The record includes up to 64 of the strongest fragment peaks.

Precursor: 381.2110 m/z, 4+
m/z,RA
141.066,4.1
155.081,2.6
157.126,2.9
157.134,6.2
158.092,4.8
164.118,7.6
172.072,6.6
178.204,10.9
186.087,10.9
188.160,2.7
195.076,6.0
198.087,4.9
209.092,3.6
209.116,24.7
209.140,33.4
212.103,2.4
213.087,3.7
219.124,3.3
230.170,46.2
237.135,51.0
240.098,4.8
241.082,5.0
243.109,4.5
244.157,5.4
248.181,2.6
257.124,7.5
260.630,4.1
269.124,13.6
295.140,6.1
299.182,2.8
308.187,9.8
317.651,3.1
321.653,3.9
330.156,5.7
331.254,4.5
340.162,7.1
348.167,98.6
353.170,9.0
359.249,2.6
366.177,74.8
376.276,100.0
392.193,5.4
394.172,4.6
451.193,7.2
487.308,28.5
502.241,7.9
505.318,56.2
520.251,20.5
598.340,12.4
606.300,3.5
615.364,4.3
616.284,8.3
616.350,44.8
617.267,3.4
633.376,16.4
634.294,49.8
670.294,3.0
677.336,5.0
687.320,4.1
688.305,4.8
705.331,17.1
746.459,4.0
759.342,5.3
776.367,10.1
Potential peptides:
- HVEPGNAAIQEK[TMT6plex] (very strong, 99%)
Modified residues: a TMT 6/10/11-plex tag on K12
Formula: C63[13C]4H109N18[15N]O21
Theoretical neutral mass: 1520.8150 Da
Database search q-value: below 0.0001
Protein: Hydroxyacylglutathione hydrolase, mitochondrial (Hagh, Q99KB8)
Residues: 234-245
Precursor neutral mass: 1520.815 Da
Order not shown by the fragments: H1-V2, P4-G5
Peak assignments: 376.276 is y1, 348.167 is b3-H2O, 366.177 is b3, 505.318 is y2, 237.135 is b2, 634.294 is b6, 230.170 is intact tag, 616.350 is y3-NH3, 209.140 is a2, 487.308 is y2-H2O, 520.251 is b5, 705.331 is b7, 633.376 is y3, 269.124 is internal PGN, 186.087 is internal NA, 776.367 is b8, 308.187 is y3-H2O++, 353.170 is b7++, 616.284 is b6-H2O, 502.241 is b5-H2O, 257.124 is internal NAA, 340.162 is internal PGNA, 172.072 is internal GN, 244.157 is y2-H2O++, 759.342 is b8-NH3, 677.336 is a7, 158.092 is internal NA-CO, 688.305 is b7-NH3, 243.109 is internal GNA, 615.364 is y3-H2O, 687.320 is b7-H2O, 260.630 is b5++, 746.459 is y4, 606.300 is a6, 617.267 is b6-NH3, 219.124 is b2-H2O, 317.651 is b6++, 155.081 is internal PG, 359.249 is y1-NH3

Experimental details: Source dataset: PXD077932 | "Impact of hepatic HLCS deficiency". Species: Mus musculus. Sample details: run type: fraction series; material: liver; genotype: Hlcs floxed; time: 24 h fasted; tmt mix: eGFP-injected control and iCre-injected Hlcs liver knockout; fraction: 3. Digest: trypsin. The measurements used Orbitrap Fusion Lumos as the mass spectrometer and HCD for fragmentation.